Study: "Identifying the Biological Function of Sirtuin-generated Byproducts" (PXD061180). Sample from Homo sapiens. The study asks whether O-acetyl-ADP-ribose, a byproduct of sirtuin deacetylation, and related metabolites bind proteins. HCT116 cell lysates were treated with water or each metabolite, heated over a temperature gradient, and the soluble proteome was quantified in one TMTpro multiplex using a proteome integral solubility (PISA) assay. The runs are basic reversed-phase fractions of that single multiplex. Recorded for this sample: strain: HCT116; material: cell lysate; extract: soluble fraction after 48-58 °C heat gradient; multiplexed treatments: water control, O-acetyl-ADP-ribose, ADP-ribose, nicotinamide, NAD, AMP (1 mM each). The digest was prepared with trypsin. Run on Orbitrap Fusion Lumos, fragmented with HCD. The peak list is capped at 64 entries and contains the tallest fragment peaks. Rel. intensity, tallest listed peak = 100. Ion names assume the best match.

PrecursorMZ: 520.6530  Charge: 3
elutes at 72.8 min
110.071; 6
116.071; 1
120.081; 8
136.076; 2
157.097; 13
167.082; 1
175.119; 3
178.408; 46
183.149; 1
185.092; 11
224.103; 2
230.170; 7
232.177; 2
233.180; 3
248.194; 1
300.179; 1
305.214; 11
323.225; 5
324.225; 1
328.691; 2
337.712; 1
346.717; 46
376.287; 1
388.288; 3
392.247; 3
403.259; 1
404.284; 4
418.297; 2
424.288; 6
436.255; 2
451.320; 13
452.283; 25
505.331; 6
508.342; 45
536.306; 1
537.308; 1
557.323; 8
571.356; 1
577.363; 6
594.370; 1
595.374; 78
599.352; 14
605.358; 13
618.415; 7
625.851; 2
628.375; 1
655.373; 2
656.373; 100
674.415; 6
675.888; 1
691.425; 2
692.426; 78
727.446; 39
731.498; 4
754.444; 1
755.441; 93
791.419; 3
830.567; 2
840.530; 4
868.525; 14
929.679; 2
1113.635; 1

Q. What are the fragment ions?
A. immonium F 120.081 | GV internal 157.097 | PS-H2O internal 167.082 | PS internal 185.092 | whole tag 305.214 | y4-H2O²⁺ 337.712 | y4²⁺ 346.717 | y5²⁺ 403.259 | a1 424.288 | y1 451.320 | b1 452.283 | y2 508.342 | a2 571.356 | y3-H2O 577.363 | y3 595.374 | b2 599.352 | a3 628.375 | b3 656.373 | y4-H2O 674.415 | y4 692.426 | a4 727.446 | b4 755.441 | a5 840.530 | b5 868.525

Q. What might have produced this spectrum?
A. {"(+304.21)-FFGVIPSGK(+304.21)": "high"}

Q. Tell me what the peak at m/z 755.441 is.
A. m/z 755.441 is identified as b4, representing the first 4 residues (FFGV), charge 1+.

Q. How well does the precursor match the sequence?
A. Referenced to the computed m/z of 520.6529, the error is +0.2 ppm.

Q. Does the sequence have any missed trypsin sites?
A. Zero missed sites.